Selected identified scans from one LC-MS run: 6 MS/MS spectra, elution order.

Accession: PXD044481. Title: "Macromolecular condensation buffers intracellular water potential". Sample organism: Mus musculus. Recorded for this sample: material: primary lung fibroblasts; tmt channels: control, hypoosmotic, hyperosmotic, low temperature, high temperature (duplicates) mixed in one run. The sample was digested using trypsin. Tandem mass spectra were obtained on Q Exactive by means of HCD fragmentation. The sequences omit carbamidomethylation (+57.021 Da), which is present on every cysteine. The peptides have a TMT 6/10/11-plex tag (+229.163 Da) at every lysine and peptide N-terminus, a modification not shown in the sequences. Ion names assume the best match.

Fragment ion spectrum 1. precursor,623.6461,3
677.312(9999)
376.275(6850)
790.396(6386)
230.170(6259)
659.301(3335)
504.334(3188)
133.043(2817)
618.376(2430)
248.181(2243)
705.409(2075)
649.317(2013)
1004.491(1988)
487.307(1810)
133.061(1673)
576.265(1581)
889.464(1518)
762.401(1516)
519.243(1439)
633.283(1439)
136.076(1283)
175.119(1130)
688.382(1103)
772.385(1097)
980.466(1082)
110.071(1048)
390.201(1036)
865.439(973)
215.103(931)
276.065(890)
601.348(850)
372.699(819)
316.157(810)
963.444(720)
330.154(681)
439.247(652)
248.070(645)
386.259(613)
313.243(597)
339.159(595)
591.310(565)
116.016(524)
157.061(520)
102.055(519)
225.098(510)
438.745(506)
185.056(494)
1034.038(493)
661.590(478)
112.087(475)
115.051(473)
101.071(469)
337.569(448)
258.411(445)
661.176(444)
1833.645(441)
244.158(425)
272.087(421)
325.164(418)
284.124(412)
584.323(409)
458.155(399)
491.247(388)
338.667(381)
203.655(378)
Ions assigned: y1+ = 376.275, y2+ = 504.334, y3+ = 618.376, y4+ = 705.409, y5+ = 865.439, y6+ = 980.466, b1+ = 390.201, b2+ = 519.243, b3+ = 576.265, b4+ = 677.312, b5+ = 790.396, b6+ = 889.464, b7+ = 1004.491, y2-NH3+ = 487.307, y2-NH3++ = 244.158, y3-NH3+ = 601.348, y4-NH3+ = 688.382, y6-NH3+ = 963.444, b4-H2O+ = 659.301, b5-H2O+ = 772.385, a2+ = 491.247, a4+ = 649.317, a5+ = 762.401, int(VD) = 215.103, int(CS) = 248.070, int(DC) = 276.065, imm(Q) = 101.071, imm(E) = 102.055, imm(C(cam)) = 133.043, tag ion = 230.170
Candidate: CEGTIVDCSNQK [99%]
Calculated monoisotopic mass: 1867.9174 Da | Species: Mus musculus | Order taken from the database: none

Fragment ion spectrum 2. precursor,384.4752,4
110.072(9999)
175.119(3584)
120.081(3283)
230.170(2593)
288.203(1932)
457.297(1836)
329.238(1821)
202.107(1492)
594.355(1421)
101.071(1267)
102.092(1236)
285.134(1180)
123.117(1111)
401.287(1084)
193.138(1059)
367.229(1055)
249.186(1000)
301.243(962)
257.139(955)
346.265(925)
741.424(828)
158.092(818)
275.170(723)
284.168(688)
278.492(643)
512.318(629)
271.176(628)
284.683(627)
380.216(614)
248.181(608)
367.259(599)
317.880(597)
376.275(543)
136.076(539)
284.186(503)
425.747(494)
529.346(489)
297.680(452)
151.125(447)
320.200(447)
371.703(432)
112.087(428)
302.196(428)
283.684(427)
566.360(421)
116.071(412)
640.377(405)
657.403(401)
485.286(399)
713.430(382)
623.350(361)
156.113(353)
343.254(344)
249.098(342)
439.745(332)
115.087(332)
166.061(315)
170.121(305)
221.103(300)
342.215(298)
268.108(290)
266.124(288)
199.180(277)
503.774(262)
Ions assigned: y1+ = 175.119, y2+ = 288.203, y3+ = 401.287, y4+ = 529.346, y5+ = 657.403, b1+ = 329.238, b2+ = 457.297, b3+ = 594.355, b3++ = 297.680, b4+ = 741.424, b5++ = 439.745, b6++ = 503.774, y1-NH3+ = 158.092, y2-NH3+ = 271.176, y4-NH3+ = 512.318, y5-NH3+ = 640.377, a1+ = 301.243, a3+ = 566.360, a4+ = 713.430, prec-NH3++++ = 380.216, int(HF-CO) = 257.139, int(QH) = 266.124, int(HF) = 285.134, imm(Q) = 101.071, imm(H) = 110.072, imm(R-NH3) = 112.087, imm(F) = 120.081, tag ion = 230.170
Candidate: VQHFHQQLLR [99%]
Calculated monoisotopic mass: 1533.8731 Da | Species: Mus musculus | Order taken from the database: none

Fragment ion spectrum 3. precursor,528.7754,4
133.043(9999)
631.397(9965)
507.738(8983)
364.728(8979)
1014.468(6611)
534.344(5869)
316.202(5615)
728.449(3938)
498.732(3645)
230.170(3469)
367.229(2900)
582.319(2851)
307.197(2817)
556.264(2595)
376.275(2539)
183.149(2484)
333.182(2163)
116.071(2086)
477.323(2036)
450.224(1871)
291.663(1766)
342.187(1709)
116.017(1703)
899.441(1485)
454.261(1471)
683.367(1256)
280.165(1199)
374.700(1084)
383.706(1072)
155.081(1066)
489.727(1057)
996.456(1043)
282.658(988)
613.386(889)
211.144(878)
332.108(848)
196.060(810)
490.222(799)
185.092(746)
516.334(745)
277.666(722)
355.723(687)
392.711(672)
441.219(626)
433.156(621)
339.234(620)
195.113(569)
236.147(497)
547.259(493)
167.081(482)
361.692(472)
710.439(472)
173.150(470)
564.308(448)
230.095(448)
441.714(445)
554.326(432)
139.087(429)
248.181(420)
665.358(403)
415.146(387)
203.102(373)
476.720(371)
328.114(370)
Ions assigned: y1+ = 376.275, y2+ = 477.323, y3+ = 534.344, y4+ = 631.397, y4++ = 316.202, y5+ = 728.449, y5++ = 364.728, b1+ = 367.229, b2+ = 454.261, b3+ = 582.319, b3++ = 291.663, b4+ = 683.367, b4++ = 342.187, b5++ = 392.711, b6+ = 899.441, b6++ = 450.224, b7+ = 1014.468, b7++ = 507.738, b8++ = 556.264, y3-H2O+ = 516.334, y4-H2O+ = 613.386, y4-H2O++ = 307.197, y5-H2O+ = 710.439, y5-H2O++ = 355.723, b3-H2O+ = 564.308, b3-H2O++ = 282.658, b4-H2O+ = 665.358, b4-H2O++ = 333.182, b5-H2O++ = 383.706, b6-H2O++ = 441.219, b6-NH3++ = 441.714, b7-H2O+ = 996.456, b7-H2O++ = 498.732, b8-H2O++ = 547.259, a1+ = 339.234, a3+ = 554.326, int(PG) = 155.081, int(PL-CO) = 183.149, int(TT-H2O) = 185.092, int(PP) = 195.113, int(TT) = 203.102, int(PL) = 211.144, int(DDP) = 328.114, int(TDD) = 332.108, int(TTDD) = 433.156, imm(C(cam)) = 133.043, tag ion = 230.170
Candidate: HSQTTDDPLCPPGTK [99%]
Calculated monoisotopic mass: 2111.0723 Da | Species: Mus musculus | Order taken from the database: L9-C10

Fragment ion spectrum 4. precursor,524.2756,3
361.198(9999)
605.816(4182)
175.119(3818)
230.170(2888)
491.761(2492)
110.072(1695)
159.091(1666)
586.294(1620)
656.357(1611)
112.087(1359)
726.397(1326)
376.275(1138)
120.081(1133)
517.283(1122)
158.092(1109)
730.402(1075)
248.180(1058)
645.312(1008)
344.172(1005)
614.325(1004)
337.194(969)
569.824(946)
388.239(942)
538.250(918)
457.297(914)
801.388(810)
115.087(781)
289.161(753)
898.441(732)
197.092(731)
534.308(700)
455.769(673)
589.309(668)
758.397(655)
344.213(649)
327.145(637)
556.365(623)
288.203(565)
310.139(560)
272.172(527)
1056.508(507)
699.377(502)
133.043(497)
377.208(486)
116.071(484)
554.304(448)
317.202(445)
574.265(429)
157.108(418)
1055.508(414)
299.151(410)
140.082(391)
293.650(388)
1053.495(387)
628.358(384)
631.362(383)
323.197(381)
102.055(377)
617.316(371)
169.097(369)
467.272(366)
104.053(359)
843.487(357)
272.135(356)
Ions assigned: y1+ = 175.119, y2+ = 361.198, y4+ = 589.309, y6+ = 801.388, y7+ = 898.441, b1+ = 317.202, b2+ = 388.239, b3+ = 517.283, b4++ = 337.194, b7++ = 491.761, b9++ = 605.816, y1-H2O+ = 157.108, y1-NH3+ = 158.092, y2-NH3+ = 344.172, b4-NH3+ = 656.357, b5-NH3++ = 377.208, int(PPD) = 310.139, int(PPDLD) = 538.250, imm(E) = 102.055, imm(R-NH3) = 112.087, imm(W) = 159.091, tag ion = 230.170
Candidate: SAERPPDLDWR [99%]
Calculated monoisotopic mass: 1569.8102 Da | Species: Mus musculus | Order taken from the database: P6-D7, L8-D9

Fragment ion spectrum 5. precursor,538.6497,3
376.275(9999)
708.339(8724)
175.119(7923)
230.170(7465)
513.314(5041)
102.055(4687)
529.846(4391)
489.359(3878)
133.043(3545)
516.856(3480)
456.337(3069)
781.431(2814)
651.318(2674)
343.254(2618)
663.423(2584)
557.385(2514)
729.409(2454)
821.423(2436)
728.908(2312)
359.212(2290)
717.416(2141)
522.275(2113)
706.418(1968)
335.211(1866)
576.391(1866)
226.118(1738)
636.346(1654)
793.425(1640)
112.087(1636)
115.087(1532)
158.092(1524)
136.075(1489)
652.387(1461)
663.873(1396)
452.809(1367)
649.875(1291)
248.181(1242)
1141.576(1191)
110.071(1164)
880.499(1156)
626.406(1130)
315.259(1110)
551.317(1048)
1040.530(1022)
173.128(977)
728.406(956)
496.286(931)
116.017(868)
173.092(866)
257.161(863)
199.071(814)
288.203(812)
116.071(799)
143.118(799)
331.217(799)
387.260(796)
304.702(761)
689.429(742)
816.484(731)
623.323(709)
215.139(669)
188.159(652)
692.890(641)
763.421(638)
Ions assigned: y1+ = 175.119, y2+ = 288.203, y4+ = 513.314, y4++ = 257.161, y5++ = 335.211, y10++ = 636.346, b1+ = 343.254, b2+ = 456.337, b3+ = 557.385, b4+ = 717.416, b5+ = 816.484, b7++ = 551.317, b9++ = 663.873, y1-NH3+ = 158.092, y4-NH3+ = 496.286, y5-NH3+ = 652.387, y6-NH3+ = 781.431, y7-NH3+ = 880.499, y8-NH3+ = 1040.530, y9-NH3+ = 1141.576, a1+ = 315.259, imm(E) = 102.055, imm(R-NH3) = 112.087, imm(C(cam)) = 133.043, tag ion = 230.170
Candidate: LLTCVERPQLR [99%]
Calculated monoisotopic mass: 1612.9286 Da | Species: Mus musculus | Order taken from the database: P8-Q9

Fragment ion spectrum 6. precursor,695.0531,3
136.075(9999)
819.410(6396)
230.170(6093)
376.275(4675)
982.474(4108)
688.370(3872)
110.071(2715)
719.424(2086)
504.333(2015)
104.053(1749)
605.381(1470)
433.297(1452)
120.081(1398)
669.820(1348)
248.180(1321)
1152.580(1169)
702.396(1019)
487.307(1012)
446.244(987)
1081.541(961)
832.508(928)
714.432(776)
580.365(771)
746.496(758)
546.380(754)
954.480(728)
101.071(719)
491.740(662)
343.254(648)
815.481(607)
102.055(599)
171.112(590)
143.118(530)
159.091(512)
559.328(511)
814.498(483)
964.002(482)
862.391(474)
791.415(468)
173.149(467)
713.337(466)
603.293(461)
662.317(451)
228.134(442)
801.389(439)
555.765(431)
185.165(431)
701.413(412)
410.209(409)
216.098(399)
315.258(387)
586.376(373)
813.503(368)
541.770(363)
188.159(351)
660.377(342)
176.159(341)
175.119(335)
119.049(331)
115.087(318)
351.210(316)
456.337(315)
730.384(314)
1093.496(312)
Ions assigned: y1+ = 376.275, y2+ = 504.333, y3+ = 605.381, y4+ = 719.424, y5+ = 832.508, b2+ = 446.244, b3+ = 559.328, b4+ = 688.370, b5+ = 819.410, b6+ = 982.474, b7+ = 1081.541, b8+ = 1152.580, y2-NH3+ = 487.307, y4-H2O+ = 701.413, y4-NH3+ = 702.396, y4-H2O++ = 351.210, y5-H2O+ = 814.498, y5-NH3+ = 815.481, a4+ = 660.377, a5+ = 791.415, a6+ = 954.480, int(VA-CO) = 143.118, int(VA) = 171.112, int(NT) = 216.098, int(LN) = 228.134, imm(Q) = 101.071, imm(E) = 102.055, imm(M) = 104.053, imm(Y) = 136.075, tag ion = 230.170
Candidate: TDLEMYVAVLNTQK [99%]
Calculated monoisotopic mass: 2082.1437 Da | Species: Mus musculus | Order taken from the database: T1-D2